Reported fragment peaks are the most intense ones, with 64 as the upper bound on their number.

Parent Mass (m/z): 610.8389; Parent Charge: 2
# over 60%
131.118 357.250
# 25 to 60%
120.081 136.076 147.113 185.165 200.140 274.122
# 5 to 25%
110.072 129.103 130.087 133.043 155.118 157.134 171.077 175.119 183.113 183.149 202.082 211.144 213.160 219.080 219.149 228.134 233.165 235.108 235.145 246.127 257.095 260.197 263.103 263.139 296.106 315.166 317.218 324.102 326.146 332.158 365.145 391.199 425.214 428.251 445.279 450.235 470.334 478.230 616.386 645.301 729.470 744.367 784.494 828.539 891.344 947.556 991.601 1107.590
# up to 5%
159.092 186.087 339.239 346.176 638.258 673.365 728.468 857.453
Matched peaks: y1 147.113, y2 260.197, y3 357.250, y4 470.334, y7 784.494, y8 947.556, y9 1107.590, b2 274.122, b5 638.258, y1-H2O 129.103, y1-NH3 130.087, y3-H2O 339.239, a2 246.127, int SNI 315.166, int YSN 365.145, int SNIL 428.251, int YSNI 478.230, C(cam) immonium 133.043, Y immonium 136.076
Putative peptide: LC[Carbamidomethyl]YSNILPLK (99%)
Modifications: carbamidomethylation on C2 | Chemical formula: C56H93N13O15S | Calculated mass: 1219.6635 Da | Backbone bonds with an ion: 8 of 9 | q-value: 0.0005

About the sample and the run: Organisms in this study: Spodoptera frugiperda and Trichoplusia ni. Experimental condition: strain: Sf21; material: cells; extract: tryptic peptides, high pH reversed-phase prefractionated; method: MaxQuant Andromeda peak list, HCD FTMS. The proteins were cleaved with trypsin. Charge deconvolution was applied to those fragments whose charge was readable.